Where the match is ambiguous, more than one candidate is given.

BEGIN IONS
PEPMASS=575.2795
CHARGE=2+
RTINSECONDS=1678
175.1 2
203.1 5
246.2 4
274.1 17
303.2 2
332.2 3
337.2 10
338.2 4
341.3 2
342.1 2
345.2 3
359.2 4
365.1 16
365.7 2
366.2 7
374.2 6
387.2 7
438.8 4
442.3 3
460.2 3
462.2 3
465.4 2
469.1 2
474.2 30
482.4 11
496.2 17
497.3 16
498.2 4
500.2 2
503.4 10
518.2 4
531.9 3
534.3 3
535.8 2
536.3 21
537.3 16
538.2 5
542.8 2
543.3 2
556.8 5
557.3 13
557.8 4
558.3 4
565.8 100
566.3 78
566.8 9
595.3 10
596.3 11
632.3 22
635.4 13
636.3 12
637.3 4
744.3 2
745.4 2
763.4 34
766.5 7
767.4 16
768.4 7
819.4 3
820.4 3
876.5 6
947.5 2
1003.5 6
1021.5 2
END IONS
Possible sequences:
#1 SDALMEEARK (99%)
Modifications: none; Elemental formula: C46H80N14O18S; Precursor mass error: -4.5 ppm; Backbone bonds with an ion: 9 of 9; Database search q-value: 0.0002; Protein: glutamate-1-semialdehyde 2,1-aminomutase (AB1Y20_012004, A0AB34IPD1); Location: 39-48; Protein's organism: Prymnesium parvum; Neutral mass: 1148.544 Da; Residues the ladder does not order: none
Fragment matches:
303.2  y2
374.2  y3
503.4  y4
632.3  y5
763.4  y6
876.5  y7
438.8  y7++
947.5  y8
474.2  y8++
531.9  y9++
203.1  b2
274.1  b3
387.2  b4
518.2  b5
1003.5  b9
745.4  y6-H2O
500.2  b5-H2O
175.1  a2
246.2  a3
359.2  a4
819.4  a8
566.3  precursor-H2O++

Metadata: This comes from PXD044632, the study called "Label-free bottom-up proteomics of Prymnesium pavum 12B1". Species of origin: Prymnesium parvum. Experimental condition: strain: 12B1; material: lyophilized cell pellet; extract: tryptic peptides (urea/SDS lysate). The proteins underwent trypsin digestion. Data were collected with CID fragmentation on Orbitrap Fusion. Expect fragment mass errors of up to 0.5 m/z.